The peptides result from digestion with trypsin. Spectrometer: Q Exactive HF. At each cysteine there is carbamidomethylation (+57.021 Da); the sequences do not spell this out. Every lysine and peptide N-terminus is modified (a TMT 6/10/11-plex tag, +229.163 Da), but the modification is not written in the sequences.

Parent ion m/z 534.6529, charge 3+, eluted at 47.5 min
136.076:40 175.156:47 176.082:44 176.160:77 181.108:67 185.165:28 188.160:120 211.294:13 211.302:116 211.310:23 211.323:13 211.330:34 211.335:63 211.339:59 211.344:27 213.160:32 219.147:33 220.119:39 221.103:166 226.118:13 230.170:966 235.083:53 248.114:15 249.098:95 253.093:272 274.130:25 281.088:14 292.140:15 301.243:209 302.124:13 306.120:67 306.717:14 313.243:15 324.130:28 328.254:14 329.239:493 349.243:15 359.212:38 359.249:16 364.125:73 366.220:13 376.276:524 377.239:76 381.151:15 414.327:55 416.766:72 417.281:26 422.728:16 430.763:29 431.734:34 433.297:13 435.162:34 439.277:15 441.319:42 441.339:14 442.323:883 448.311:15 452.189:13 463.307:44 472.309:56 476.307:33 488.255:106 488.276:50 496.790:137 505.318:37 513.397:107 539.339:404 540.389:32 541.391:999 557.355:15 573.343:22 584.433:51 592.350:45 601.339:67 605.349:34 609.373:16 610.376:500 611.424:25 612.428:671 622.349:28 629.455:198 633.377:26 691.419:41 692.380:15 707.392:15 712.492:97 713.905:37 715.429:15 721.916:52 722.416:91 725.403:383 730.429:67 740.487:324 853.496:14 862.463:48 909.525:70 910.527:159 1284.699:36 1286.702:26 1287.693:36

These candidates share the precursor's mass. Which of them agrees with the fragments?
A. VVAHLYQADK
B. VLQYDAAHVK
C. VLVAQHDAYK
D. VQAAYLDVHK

Answer: C
Matched b and y ions per candidate: 2 for A, 3 for B, 13 for C and 2 for D.

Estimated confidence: confident, 99%
Peak identities:
376.276 → y1
539.339 → y2
610.376 → y3
725.403 → y4
862.463 → y5
431.734 → y5^2+
329.239 → b1
442.323 → b2
541.391 → b3
612.428 → b4
740.487 → b5
439.277 → b6^2+
496.790 → b7^2+
359.249 → y1-17
707.392 → y4-18
422.728 → y5-18^2+
430.763 → b6-17^2+
488.276 → b7-17^2+
301.243 → a1
414.327 → a2
513.397 → a3
584.433 → a4
712.492 → a5
185.165 → LV-28 internal
213.160 → LV internal
253.093 → HD internal
324.130 → HDA internal
381.151 → QHD internal
452.189 → AQHD internal
136.076 → Imm-Y
230.170 → whole tag